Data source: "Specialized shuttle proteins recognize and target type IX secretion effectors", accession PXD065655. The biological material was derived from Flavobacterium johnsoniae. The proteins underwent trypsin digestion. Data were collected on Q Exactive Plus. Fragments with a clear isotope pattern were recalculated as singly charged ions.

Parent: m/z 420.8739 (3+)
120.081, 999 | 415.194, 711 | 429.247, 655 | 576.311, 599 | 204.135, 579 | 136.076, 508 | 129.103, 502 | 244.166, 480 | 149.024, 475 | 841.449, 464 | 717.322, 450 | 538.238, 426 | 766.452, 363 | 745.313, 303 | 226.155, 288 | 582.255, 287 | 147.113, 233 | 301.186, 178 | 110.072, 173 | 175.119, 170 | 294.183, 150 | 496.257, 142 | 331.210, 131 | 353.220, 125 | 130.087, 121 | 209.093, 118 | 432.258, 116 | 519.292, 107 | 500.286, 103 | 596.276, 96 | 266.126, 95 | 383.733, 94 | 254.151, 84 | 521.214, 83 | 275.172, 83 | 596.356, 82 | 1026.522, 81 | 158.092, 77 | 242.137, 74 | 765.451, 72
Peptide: HQSQGFGSTGVR
Probability: 99%
Runners-up: none in contention
Formula: C52H81N19O18
Theoretical neutral mass: 1259.6007 Da
Backbone bonds with an ion: 7 of 11
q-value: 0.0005
Stretches of unproven order: H1-Q2, S3-G5, G10-V11
Ion assignments: 110.07 immonium H | 120.08 immonium F | 158.09 y1-17 | 175.12 y1 | 266.13 b2 | 331.21 y3 | 432.26 y4 | 519.29 y5 | 521.21 b5-17 | 538.24 b5 | 576.31 y6